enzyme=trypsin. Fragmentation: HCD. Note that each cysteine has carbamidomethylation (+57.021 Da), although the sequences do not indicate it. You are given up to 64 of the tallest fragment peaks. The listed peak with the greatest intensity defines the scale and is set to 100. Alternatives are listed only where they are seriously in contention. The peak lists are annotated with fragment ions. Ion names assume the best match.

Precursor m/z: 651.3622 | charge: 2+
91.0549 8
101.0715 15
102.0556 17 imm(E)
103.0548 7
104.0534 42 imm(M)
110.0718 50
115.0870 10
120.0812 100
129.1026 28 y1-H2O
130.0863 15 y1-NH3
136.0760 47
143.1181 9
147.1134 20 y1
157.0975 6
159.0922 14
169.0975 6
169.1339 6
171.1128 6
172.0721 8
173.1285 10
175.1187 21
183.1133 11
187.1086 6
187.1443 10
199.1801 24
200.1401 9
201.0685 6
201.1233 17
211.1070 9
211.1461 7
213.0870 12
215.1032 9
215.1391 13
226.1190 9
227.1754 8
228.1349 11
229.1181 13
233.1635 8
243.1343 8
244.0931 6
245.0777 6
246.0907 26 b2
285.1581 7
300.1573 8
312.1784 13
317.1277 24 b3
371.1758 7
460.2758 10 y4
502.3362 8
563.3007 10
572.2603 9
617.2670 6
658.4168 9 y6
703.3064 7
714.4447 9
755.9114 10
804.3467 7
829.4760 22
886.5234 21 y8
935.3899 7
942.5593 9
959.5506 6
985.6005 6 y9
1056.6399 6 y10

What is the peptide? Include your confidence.
MNAVEVVVAELK
Estimated probability: 99%

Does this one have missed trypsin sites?
Count: 0.

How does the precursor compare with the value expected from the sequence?
Referenced to the computed m/z of 651.3603, the error is +2.9 ppm.

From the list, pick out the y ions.
y1, y4, y6, y8, y9 and y10.

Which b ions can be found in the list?
b2 and b3.